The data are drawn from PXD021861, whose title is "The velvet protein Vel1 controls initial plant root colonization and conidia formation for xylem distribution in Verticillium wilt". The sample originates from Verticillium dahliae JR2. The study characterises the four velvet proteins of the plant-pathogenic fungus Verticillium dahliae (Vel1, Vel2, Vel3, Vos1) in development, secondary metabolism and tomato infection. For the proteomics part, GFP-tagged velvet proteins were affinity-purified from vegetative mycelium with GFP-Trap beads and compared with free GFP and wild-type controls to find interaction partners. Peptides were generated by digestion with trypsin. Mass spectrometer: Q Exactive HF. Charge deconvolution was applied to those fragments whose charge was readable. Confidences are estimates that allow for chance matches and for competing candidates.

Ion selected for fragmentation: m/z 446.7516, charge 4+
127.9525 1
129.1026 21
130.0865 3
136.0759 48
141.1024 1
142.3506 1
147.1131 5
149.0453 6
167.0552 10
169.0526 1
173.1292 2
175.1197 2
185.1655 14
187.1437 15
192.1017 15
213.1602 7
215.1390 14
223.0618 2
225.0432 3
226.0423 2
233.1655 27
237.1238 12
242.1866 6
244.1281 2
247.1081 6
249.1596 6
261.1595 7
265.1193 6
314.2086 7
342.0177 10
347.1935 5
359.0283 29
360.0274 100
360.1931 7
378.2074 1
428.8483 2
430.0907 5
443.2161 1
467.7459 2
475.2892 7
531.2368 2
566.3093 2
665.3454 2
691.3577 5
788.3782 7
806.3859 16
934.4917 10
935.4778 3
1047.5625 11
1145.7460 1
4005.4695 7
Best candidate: FLYTLVLKDTDKAEK, probability 99%
Formula: C83H134N18O25
Calculated monoisotopic mass: 1782.9768 Da
Intensity explained: 37%
Bonds covered: 8 of 14
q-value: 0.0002
From protein: 60S ribosomal protein L38 (BJF96_g6212, A0A2J8DC25)
Stretches of unproven order: F1-L2, Y3-V6, T10-D11, A13-E14
Assigned peaks:
y1 +K 147.1131
y3 +AE 347.1935
y4 +K 475.2892
y6 +TD 691.3577
y7 +D 806.3859
y8 +K 934.4917
y8(2+) 467.7459
y9 +L 1047.5625
b2 +FL 261.1595
y1-18 129.1026
y1-17 130.0865
y7-18 788.3782
a2 233.1655
int TLV 314.2086
imm. Y 136.0759